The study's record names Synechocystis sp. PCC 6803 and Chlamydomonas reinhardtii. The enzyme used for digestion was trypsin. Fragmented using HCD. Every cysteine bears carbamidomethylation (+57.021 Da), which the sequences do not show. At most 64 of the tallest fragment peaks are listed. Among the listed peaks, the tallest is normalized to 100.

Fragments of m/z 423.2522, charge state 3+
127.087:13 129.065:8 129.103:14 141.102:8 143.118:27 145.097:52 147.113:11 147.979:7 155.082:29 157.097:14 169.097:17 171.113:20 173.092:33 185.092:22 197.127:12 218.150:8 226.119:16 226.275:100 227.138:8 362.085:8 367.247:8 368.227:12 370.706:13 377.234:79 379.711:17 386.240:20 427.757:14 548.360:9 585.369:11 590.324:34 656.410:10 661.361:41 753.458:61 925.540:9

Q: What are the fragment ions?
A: y1 at 147.113, y2 at 218.150, y3(2+) at 145.097, y4 at 386.240, y6 at 585.369, y7 at 656.410, y8 at 753.458, y8(2+) at 377.234, y9(2+) at 427.757, y10 at 925.540, b2 at 173.092, y1-18 at 129.103, y4-18 at 368.227, b2-18 at 155.082, b3-18 at 226.119, PA-28 internal at 141.102, AV-28 internal at 143.118, PA internal at 169.097, AV internal at 171.113

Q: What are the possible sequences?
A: ATAVATPAAKPAAK
Confidence: 0.99

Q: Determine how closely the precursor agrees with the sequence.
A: Theoretical m/z = 423.2505, thus error = +4.1 ppm.

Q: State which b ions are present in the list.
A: b2.